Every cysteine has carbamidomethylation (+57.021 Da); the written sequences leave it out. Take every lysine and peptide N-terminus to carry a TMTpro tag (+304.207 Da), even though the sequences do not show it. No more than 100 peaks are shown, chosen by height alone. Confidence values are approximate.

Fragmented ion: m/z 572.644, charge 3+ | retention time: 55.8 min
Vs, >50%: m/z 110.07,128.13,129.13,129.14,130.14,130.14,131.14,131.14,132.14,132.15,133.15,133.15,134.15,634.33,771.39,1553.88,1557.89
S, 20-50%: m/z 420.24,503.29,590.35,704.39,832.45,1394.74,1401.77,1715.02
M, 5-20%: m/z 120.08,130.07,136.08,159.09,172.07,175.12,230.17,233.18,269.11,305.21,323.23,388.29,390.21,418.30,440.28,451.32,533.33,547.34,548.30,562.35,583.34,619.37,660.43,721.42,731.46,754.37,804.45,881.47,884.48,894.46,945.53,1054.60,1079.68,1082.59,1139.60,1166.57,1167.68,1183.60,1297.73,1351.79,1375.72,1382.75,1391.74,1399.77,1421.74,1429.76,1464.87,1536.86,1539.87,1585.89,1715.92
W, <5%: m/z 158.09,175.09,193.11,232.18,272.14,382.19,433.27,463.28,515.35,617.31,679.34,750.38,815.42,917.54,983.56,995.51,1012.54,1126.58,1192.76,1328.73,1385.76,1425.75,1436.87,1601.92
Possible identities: {"DIGNQLHMLTNR": "almost certain"}
Molecular formula: C66[13C]7H123N21[15N]2O22S
Monoisotopic mass: 1714.9109 Da
Intensity explained: 73%
Bonds covered: 10 of 11
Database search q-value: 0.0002
Stretches of unproven order: T10-N11
Fragment matches:
y1 +R	175.12
y3 +TN	390.21
y4 +L	503.29
y5 +M	634.33
y6 +H	771.39
y7 +L	884.48
y8 +Q	1012.54
y9 +N	1126.58
y10 +G	1183.60
b1 +D	420.24
b2 +I	533.33
b3 +G	590.35
b4 +N	704.39
b5 +Q	832.45
b6 +L	945.53
b7 +H	1082.59
y1-NH3	158.09
y2-NH3	272.14
y5-NH3	617.31
y6-NH3	754.37
y8-NH3	995.51
y10-NH3	1166.57
b5-NH3	815.42
a3	562.35
a5	804.45
a6	917.54
a7	1054.60
precursor	1715.92
internal-GN	172.07
internal-HM	269.11
internal-LHM	382.19
imm(H)	110.07
intact tag	305.21
reporter ion	128.13
reporter ion	129.13
reporter ion	129.14
reporter ion	130.14
reporter ion	130.14
reporter ion	131.14
reporter ion	131.14
reporter ion	132.14
reporter ion	132.15
reporter ion	133.15
reporter ion	133.15
reporter ion	134.15

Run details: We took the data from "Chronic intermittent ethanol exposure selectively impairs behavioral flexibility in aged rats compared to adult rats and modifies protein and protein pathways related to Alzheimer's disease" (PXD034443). The sample under study is from Rattus norvegicus. Sample details: material: hippocampus; time: aged (70 weeks old at start); tmt mix: ethanol gavage and water gavage rats; fraction: 6. Peptides were generated by digestion with trypsin. Recorded on Q Exactive HF.